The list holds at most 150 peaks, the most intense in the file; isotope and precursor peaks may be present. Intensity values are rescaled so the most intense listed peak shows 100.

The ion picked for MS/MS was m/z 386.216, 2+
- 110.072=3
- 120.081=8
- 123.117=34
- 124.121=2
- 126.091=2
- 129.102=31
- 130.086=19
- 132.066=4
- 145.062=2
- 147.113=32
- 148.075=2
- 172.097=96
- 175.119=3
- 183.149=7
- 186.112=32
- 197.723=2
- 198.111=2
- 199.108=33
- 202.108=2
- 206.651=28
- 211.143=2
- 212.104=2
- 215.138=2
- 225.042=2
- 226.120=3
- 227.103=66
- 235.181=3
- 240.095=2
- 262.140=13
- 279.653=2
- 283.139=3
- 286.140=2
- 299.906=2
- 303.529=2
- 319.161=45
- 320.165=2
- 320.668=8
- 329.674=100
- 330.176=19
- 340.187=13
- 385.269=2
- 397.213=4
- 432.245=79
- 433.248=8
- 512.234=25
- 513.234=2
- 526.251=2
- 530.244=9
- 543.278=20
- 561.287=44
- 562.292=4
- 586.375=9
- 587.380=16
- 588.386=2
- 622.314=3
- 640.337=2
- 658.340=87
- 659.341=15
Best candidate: IPELGDK
ID confidence: 99%
Formula: C34H58N8O12
Calculated mass: 770.4174 Da
Intensity explained: 70%
Species: Pyrococcus furiosus
Fragment ions: 129.10: y1-H2O, 130.09: y1-NH3, 147.11: y1, 183.15: a2, 199.11: internal-PE-CO, 211.14: b2, 227.10: internal-PE, 262.14: y2, 286.14: internal-LGD, 319.16: y3, 320.17: y3+i, 320.67: y6-H2O^2, 329.67: y6^2, 330.18: y6^2+i, 340.19: b3, 432.25: y4, 433.25: y4+i, 512.23: internal-PELGD, 513.23: internal-PELGD+i, 543.28: y5-H2O, 561.29: y5, 562.29: y5+i, 658.34: y6, 659.34: y6+i

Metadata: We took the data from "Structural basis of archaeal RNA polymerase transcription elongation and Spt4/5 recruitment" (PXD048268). Sampled organism(s): Pyrococcus furiosus. Experimental condition: material: His-tag affinity eluate from cell lysate; genotype: His-tagged rpoD (RNA polymerase subunit D); treatment: pulldown bait: His-tagged RNA polymerase; time: 12 hours growth; medium: half-strength SME with yeast extract, peptone, pyruvate; setting: 95 °C, anaerobic. Digestion enzyme: trypsin. MS used: Q Exactive HF.